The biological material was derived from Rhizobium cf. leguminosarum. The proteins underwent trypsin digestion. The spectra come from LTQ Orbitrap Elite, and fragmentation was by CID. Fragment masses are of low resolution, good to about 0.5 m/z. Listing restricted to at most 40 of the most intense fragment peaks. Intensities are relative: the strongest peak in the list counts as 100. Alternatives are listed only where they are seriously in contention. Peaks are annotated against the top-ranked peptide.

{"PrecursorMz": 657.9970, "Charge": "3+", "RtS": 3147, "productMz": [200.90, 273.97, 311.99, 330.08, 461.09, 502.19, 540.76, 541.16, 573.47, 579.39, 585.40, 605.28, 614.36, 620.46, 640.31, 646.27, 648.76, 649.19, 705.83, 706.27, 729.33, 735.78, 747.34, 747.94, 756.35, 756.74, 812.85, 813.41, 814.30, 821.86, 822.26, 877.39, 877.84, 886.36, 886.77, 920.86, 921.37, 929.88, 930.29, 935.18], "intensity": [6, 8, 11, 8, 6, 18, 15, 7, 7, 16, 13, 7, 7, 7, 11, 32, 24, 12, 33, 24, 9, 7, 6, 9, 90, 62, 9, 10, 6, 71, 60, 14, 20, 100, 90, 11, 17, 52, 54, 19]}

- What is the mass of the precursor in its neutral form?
  From (m/z − 1.00728) × 3 we get 1970.969 Da.

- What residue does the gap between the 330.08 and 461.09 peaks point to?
  The step is 131.01; methionine (M) has residue mass 131.04 and matches it.

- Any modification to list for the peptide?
  Modifications to report: none.

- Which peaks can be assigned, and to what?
    200.90 b2
  273.97 y2
  330.08 b3
  461.09 b4
  502.19 y4
  540.76 y9²⁺
  605.28 y10²⁺
  620.46 y16³⁺
  648.76 y11²⁺
  705.83 y12²⁺
  729.33 y6
  735.78 b13²⁺
  747.34 y13-H2O²⁺
  756.35 y13²⁺
  821.86 y14²⁺
  877.39 y15-H2O²⁺
  886.36 y15²⁺
  930.29 y16²⁺

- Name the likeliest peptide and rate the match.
  1. LSEMTNSETHLNIVEVR 0.99

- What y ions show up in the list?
  y2, y4, y6, y9, y10, y11, y12, y13, y14, y15 and y16.